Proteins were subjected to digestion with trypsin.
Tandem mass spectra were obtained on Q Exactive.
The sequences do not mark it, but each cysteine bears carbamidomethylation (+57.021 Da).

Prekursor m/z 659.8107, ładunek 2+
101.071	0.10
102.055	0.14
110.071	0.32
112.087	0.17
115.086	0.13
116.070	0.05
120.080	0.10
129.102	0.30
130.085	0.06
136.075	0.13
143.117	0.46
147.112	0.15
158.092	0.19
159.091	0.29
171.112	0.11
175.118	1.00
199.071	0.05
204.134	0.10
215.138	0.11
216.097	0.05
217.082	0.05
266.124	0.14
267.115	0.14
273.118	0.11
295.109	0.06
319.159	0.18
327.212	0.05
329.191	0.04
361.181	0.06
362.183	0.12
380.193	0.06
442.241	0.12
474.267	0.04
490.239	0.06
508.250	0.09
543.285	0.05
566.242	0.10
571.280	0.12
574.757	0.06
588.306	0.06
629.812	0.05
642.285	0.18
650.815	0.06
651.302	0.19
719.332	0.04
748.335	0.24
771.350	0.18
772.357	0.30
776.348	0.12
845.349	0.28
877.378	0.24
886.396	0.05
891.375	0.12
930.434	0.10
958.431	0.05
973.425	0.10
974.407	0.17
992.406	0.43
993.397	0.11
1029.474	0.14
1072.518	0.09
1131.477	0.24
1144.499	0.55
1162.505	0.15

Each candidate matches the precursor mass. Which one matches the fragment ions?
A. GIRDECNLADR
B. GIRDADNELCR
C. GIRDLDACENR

(A)
Count the b and y ions that match: 16 for A, 8 for B and 8 for C.

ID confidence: 99%
Fragment assignments:
175.118,y1
361.181,y3
474.267,y4
588.306,y5
748.335,y6
877.378,y7
992.406,y8
574.757,y9^2
171.112,b2
327.212,b3
442.241,b4
571.280,b5
845.349,b7
958.431,b8
1029.474,b9
1144.499,b10
158.092,y1-17
273.118,y2-17
1131.477,y9-17
566.242,y9-17^2
143.117,a2
543.285,a5
930.434,a8
102.055,immonium E
112.087,immonium R-17